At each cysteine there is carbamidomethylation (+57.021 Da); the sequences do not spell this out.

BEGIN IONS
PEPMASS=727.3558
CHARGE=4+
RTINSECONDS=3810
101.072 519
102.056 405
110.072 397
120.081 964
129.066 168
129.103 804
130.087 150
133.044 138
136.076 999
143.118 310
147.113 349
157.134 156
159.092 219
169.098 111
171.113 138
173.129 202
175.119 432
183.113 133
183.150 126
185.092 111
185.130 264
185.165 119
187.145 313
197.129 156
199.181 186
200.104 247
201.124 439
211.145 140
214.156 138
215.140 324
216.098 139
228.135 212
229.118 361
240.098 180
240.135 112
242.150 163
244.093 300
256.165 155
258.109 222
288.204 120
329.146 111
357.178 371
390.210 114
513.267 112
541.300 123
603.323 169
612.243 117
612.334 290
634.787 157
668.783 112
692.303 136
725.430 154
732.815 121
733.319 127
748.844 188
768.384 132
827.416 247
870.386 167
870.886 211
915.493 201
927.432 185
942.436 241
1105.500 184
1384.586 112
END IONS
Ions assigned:
ion	m/z
immonium Q	101.072
immonium E	102.056
immonium H	110.072
immonium Y	136.076
y1	175.119
a2	201.124
b2	229.118
internal IAA	256.165
internal AQE	329.146
b3	357.178
y3	390.210
b5	541.300
y5	603.323
b6	612.334
y10++	634.787
y11++	692.303
y12++	748.844
y7	827.416
y14++	870.386
y14++ isotope	870.886
y8	942.436
y9	1105.500
Best match: VEQIAAIAQELNELDYYDSHNVNTR via the M+1 peak
Confidence: likely
Alternatives: VEQIAAIAQELN[Deamidated]ELDYYDSHNVNTR (long shot)
Protein: Alpha-actinin-4 (ACTN4, O43707); Measured neutral mass: 2905.394 Da (M+1 peak)

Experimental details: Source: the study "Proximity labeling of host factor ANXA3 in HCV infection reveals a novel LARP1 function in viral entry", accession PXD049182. Experimental condition: organism: Homo sapiens; hepatitis C virus; strain: Huh7.5; material: cell lysate streptavidin pull-down; extract: biotinylated proteins, streptavidin enrichment, in-gel trypsin digest. Proteolysis was carried out with trypsin. Spectra from Q Exactive, fragmentation method HCD.